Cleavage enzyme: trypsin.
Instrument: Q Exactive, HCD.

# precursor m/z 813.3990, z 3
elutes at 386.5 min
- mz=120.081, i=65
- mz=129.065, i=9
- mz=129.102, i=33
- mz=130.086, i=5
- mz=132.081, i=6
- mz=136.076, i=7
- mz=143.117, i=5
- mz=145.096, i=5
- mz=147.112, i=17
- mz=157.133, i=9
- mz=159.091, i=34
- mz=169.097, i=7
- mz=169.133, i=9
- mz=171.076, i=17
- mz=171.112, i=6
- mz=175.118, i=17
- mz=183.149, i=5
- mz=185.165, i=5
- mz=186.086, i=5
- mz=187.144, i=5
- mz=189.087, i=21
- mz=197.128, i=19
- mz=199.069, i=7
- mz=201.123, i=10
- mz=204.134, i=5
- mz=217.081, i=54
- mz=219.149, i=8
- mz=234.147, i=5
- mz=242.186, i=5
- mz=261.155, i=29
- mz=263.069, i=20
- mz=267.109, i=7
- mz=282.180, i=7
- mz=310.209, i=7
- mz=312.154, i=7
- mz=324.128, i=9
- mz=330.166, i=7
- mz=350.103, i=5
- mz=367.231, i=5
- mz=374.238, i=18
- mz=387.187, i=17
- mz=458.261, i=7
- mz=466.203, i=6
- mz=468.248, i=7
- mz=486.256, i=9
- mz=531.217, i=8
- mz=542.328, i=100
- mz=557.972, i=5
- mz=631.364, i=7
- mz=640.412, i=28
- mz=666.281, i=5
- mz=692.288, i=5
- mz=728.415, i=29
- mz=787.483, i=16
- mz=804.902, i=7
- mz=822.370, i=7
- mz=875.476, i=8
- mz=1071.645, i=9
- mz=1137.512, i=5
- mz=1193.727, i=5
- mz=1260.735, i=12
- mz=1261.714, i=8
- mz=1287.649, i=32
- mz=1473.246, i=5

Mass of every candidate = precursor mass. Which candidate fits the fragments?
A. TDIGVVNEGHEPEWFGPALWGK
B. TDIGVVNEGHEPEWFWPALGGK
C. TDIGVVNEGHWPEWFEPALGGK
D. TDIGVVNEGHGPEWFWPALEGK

B

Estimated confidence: confident
Ion assignments: 147.112 (y1) | 204.134 (y2) | 261.155 (y3) | 374.238 (y4) | 542.328 (y6) | 875.476 (y8) | 1287.649 (y11) | 217.081 (b2) | 330.166 (b3) | 387.187 (b4) | 486.256 (b5) | 129.102 (y1-18) | 130.086 (y1-17) | 199.069 (b2-18) | 312.154 (b3-18) | 468.248 (b5-18) | 189.087 (a2) | 458.261 (a5) | 143.117 (int(IG-28)) | 169.097 (int(PA)) | 171.112 (int(IG)) | 267.109 (int(HE)) | 282.180 (int(PAL)) | 324.128 (int(EGH)) | 120.081 (immonium F) | 159.091 (immonium W)